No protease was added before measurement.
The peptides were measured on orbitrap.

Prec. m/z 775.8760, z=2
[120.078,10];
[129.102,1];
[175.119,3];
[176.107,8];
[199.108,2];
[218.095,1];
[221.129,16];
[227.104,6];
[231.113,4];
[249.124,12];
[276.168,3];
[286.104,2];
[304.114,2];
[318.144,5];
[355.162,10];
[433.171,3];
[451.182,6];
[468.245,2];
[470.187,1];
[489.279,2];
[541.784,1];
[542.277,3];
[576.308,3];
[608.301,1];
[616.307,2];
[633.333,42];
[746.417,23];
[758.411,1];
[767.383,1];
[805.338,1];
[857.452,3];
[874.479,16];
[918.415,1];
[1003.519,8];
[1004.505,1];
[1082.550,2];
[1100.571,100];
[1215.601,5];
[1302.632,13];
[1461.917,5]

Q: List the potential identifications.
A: {"FTSDPEQIGSNVTR": "very high"}

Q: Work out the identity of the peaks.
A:
y1 175.12
int(PE-CO) 199.11
a2 221.13
int(PE) 227.10
b2-H2O 231.11
b2 249.12
y2 276.17
int(TSD-H2O) 286.10
int(TSD) 304.11
b3-H2O 318.14
int(PEQ) 355.16
b4-H2O 433.17
b4 451.18
int(PEQI) 468.25
int(DPEQ) 470.19
y4 489.28
y10-H2O 2+ 541.78
y10-NH3 2+ 542.28
y5 576.31
y11 2+ 608.30
y6-NH3 616.31
y6 633.33
y7 746.42
b7 805.34
y8-NH3 857.45
y8 874.48
b8 918.42
y9 1003.52
y10 1100.57
y11 1215.60
y12 1302.63

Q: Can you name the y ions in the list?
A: y1, y2, y4, y5, y6, y7, y8, y9, y10, y11 and y12.